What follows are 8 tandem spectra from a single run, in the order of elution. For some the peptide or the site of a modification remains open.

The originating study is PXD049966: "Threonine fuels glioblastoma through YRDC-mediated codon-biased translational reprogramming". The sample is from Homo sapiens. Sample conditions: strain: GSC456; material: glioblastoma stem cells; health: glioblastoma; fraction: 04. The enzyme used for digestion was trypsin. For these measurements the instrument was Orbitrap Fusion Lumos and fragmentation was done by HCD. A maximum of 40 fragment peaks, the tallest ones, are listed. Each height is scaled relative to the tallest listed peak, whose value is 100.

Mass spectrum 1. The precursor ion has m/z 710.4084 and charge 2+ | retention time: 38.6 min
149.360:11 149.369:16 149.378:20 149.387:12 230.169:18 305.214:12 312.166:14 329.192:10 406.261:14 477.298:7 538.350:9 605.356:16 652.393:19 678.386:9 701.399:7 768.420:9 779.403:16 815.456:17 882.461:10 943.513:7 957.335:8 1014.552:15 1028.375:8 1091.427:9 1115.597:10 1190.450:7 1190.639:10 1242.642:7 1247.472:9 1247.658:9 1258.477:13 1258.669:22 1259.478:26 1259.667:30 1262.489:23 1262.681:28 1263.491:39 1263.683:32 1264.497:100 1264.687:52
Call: [TMTpro]-TAQYNSK[TMTpro] (confidence 0.99)
PTMs: a TMTpro tag on the N-terminus and a TMTpro tag on K7 | Chemical formula: C50[13C]14H104N12[15N]4O19
Annotated peaks: 538.350 y2 +SK[TMTpro] | 652.393 y3 +N | 815.456 y4 +Y | 943.513 y5 +Q | 1014.552 y6 +A | 406.261 b1 +[TMTpro]-T | 477.298 b2 +A | 605.356 b3 +Q | 768.420 b4 +Y | 882.461 b5 +N | 701.399 precursor-H2O 2+ | 305.214 intact tag

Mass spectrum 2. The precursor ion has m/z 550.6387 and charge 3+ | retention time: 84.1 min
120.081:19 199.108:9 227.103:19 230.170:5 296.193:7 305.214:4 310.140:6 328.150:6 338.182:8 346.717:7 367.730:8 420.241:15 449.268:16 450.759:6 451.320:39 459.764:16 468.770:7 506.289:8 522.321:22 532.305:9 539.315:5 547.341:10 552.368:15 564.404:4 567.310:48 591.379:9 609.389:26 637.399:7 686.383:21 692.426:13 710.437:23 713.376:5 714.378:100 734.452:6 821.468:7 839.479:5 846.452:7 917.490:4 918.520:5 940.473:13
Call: [TMTpro]-DFFPETGTK[TMTpro] (confidence 0.99)
PTMs: a TMTpro tag on the N-terminus and a TMTpro tag on K9 | Chemical formula: C64[13C]14H118N12[15N]4O22 | Protein: Tyrosine--tRNA ligase, mitochondrial (YARS2, Q9Y2Z4) | Protein positions: 50-58
Annotated peaks: 451.320 y1 +K[TMTpro] | 552.368 y2 +T | 609.389 y3 +G | 710.437 y4 +T | 839.479 y5 +E | 468.770 y6 2+ +P | 420.241 b1 +[TMTpro]-D | 567.310 b2 +F | 714.378 b3 +F | 940.473 b5 +PE | 591.379 y3-H2O | 296.193 y3-H2O 2+ | 692.426 y4-H2O | 346.717 y4-H2O 2+ | 821.468 y5-H2O | 918.520 y6-H2O | 459.764 y6-H2O 2+ | 539.315 a2 | 686.383 a3 | 199.108 int(PE-CO) | 227.103 int(PE) | 310.140 int(PET-H2O) | 328.150 int(PET) | 120.081 immonium F | 305.214 intact tag

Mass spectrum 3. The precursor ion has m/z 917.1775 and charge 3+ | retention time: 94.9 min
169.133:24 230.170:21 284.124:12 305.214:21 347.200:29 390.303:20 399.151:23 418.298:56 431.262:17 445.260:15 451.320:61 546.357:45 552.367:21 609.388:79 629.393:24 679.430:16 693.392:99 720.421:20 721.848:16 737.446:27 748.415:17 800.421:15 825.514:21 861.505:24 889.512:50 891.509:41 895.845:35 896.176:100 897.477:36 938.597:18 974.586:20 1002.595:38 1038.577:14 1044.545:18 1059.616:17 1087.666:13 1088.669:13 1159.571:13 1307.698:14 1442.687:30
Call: [TMTpro]-ILM[Oxidation]ADADGATK[TMTpro]FPDVEK[TMTpro] (confidence 0.90)
PTMs: a TMTpro tag on the N-terminus, oxidation on M3, a TMTpro tag on K11 and a TMTpro tag on K17 | Chemical formula: C104[13C]21H204N22[15N]6O37S | Protein: Dolichyl-phosphate beta-glucosyltransferase (ALG5, Q9Y673) | Protein positions: 159-175
Annotated peaks: 451.320 y1 +K[TMTpro] | 679.430 y3 +VE | 891.509 y5 +PD | 1038.577 y6 +F | 418.298 b1 +[TMTpro]-I | 390.303 a1 | 895.845 precursor-CH4SO 3+ | 305.214 intact tag | 896.176 precursor-CH4SO 3+ 13C
Further peaks fit a co-eluting peptide: [TMTpro]-LQM[Oxidation]PVLGM[Oxidation]TPADDFC[Carbamidomethyl]QGTK[TMTpro] (3+, m/z 917.13): 546.357 b2 | 552.367 y2 | 609.388 y3 | 693.392 b3 | 737.446 y4 | 889.512 b5 | 897.477 y5 | 1002.595 b6 | 1044.545 y6 | 1059.616 b7 | 1159.571 y7 | 1307.698 b9 | 1442.687 y10

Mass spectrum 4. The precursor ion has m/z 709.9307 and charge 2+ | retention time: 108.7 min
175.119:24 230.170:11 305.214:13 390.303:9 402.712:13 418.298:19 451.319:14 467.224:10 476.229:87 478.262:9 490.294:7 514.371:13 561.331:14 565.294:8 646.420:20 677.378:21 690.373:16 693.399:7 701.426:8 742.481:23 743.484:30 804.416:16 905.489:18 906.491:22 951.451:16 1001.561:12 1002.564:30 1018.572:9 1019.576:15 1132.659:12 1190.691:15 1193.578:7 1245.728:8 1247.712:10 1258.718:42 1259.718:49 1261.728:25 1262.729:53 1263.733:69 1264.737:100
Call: [TMTpro]-IGSDVELLLR (confidence 0.99)
PTMs: a TMTpro tag on the N-terminus | Chemical formula: C57[13C]7H112N14[15N]2O19 | Protein: Complex III assembly factor LYRM7 (LYRM7, Q5U5X0) | Protein positions: 58-67
Annotated peaks: 175.119 y1 +R | 514.371 y4 +LLL | 742.481 y6 +VE | 1001.561 y9 +GSD | 418.298 b1 +[TMTpro]-I | 677.378 b4 +GSD | 905.489 b6 +VE | 1018.572 b7 +L | 390.303 a1 | 305.214 intact tag

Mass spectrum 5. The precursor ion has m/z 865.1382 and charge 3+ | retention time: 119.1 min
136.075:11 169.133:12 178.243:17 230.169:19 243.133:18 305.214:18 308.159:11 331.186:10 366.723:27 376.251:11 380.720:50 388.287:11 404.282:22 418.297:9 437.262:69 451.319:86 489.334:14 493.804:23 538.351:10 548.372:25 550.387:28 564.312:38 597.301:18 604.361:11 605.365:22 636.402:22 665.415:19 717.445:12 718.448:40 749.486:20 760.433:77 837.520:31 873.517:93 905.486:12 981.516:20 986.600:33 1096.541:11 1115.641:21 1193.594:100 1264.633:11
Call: [TMTpro]-VC[Carbamidomethyl]PVLIELTAPDSNDDVK[TMTpro] (confidence 0.99)
PTMs: a TMTpro tag on the N-terminus, carbamidomethylation on C2 and a TMTpro tag on K18 | Chemical formula: C101[13C]14H191N23[15N]4O37S | Protein: Serine/threonine-protein phosphatase 4 regulatory subunit 1 (PPP4R1, Q8TF05) | Protein positions: 173-190
Annotated peaks: 451.319 y1 +K[TMTpro] | 550.387 y2 +V | 665.415 y3 +D | 981.516 y6 +SND | 1096.541 y7 +D | 1193.594 y8 +P | 597.301 y8 2+ | 1264.633 y9 +A | 404.282 b1 +[TMTpro]-V | 564.312 b2 +C[Carbamidomethyl] | 760.433 b4 +PV | 873.517 b5 +L | 986.600 b6 +I | 1115.641 b7 +E | 243.133 int(IE) | 305.214 intact tag

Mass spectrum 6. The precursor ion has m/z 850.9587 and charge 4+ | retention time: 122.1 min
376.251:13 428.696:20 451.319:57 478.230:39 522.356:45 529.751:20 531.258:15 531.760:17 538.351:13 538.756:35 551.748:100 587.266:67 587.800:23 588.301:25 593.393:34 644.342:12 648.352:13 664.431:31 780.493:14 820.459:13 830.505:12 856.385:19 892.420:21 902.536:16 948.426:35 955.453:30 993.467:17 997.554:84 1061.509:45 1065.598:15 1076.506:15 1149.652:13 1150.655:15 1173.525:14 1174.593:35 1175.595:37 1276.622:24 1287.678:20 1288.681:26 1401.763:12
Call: [TMTpro]-EVDEDTTVTIPSAVYVAQLYHQVSK[TMTpro] (confidence 0.90)
PTMs: a TMTpro tag on the N-terminus and a TMTpro tag on K25 | Chemical formula: C140[13C]14H244N32[15N]4O49 | Protein: Kinetochore protein Spc24 (SPC24, Q8NBT2) | Protein positions: 124-148
Annotated peaks: 451.319 y1 +K[TMTpro] | 538.351 y2 +S | 902.536 y5 +HQV | 1065.598 y6 +Y | 820.459 y11 2+ | 997.554 y15 2+ | 648.352 b3 +[TMTpro]-EVD | 892.420 b5 +ED | 993.467 b6 +T | 1076.506 b7-H2O | 1276.622 b9-H2O
Further peaks fit a co-eluting peptide: [TMTpro]-SYDYDLIIIGGGSGGLAAAK[TMTpro] (3+, m/z 850.48): 522.356 y2 | 593.393 y3 | 664.431 y4 | 948.426 b5 | 1061.509 b6 | 1149.652 y11 | 1174.593 b7 | 1287.678 b8

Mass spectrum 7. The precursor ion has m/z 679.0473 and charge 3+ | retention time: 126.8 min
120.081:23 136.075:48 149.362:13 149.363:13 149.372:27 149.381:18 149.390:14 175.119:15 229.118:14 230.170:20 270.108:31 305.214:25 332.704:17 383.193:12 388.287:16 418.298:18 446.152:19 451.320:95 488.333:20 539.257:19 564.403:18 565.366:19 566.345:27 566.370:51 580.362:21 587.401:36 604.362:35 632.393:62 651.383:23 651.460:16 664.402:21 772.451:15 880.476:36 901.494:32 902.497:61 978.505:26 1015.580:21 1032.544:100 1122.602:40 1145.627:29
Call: [TMTpro]-M[Oxidation]LVTDLEYALDK[TMTpro] (confidence 0.90)
PTMs: a TMTpro tag on the N-terminus, oxidation on M1 and a TMTpro tag on K12 | Chemical formula: C79[13C]14H153N15[15N]4O28S | Protein: Nonsense-mediated mRNA decay factor SMG7 (SMG7, Q92540) | Protein positions: 43-54
Annotated peaks: 451.320 y1 +K[TMTpro] | 566.345 y2 +D | 664.402 b3 +[TMTpro]-M[Oxidation]LV | 880.476 b5 +TD | 1122.602 b7 +LE | 136.075 immonium Y | 305.214 intact tag

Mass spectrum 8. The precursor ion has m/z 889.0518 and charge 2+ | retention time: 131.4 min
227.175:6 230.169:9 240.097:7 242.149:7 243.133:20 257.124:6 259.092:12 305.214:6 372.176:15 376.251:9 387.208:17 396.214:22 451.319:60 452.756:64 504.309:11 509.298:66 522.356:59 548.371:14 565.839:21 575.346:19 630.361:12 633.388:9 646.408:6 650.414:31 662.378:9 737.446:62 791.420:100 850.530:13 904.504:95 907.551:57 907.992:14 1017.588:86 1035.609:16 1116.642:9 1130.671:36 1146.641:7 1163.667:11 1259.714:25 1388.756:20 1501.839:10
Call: [TMTpro]-ILDVLEEIPK[TMTpro] (confidence 0.75)
Annotated peaks: 451.319 y1 +K[TMTpro] | 548.371 y2 +P | 646.408 b3 +[TMTpro]-ILD | 1116.642 b7 | 305.214 intact tag